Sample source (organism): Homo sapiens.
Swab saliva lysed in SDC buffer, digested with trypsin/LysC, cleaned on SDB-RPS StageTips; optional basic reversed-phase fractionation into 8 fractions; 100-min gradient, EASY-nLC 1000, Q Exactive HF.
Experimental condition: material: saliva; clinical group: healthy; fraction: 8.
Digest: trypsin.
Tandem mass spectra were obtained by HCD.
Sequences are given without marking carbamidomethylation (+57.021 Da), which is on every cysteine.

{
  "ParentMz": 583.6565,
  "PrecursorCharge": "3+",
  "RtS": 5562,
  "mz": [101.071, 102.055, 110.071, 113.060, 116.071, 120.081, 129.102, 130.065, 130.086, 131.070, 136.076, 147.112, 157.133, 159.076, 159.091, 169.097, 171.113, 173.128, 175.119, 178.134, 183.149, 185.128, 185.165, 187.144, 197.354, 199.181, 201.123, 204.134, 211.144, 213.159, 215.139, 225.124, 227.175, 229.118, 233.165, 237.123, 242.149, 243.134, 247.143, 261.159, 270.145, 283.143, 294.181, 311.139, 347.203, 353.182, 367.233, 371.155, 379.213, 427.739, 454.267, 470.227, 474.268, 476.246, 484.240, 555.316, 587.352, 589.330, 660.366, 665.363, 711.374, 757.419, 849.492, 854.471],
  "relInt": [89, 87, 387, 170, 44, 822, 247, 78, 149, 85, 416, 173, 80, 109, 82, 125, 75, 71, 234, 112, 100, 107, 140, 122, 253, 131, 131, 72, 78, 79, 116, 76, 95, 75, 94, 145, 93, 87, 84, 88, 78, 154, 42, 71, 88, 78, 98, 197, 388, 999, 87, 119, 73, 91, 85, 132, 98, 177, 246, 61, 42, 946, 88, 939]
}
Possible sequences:
1. FYSSLLALPPALETAR	confident
Modifications: none; Elemental formula: C82H129N19O23; Calculated mass: 1747.9509 Da; Cleavages seen: 9 of 15; Source protein: Claudin-17 (CLDN17, P56750); Location: 66-81; Organism: Homo sapiens; Order not fixed by the main ion series: F1-Y2, S3-L6, A7-L8, T14-A15
Annotated peaks:
- E immonium, 102.055
- F immonium, 120.081
- Y immonium, 136.076
- internal LA-CO, 157.133
- internal PA, 169.097
- internal SL-CO, 173.128
- y1, 175.119
- internal LP-CO, 183.149
- internal LA, 185.128
- internal LL-CO, 199.181
- internal SL, 201.123
- internal LP, 211.144
- internal LE-CO, 215.139
- internal LE-H2O, 225.124
- internal LL, 227.175
- internal LE, 243.134
- a2, 283.143
- b2, 311.139
- y3, 347.203
- y7++, 379.213
- y8++, 427.739
- y4, 476.246
- y5, 589.330
- y6, 660.366
- b6, 711.374
- y7, 757.419
- y8, 854.471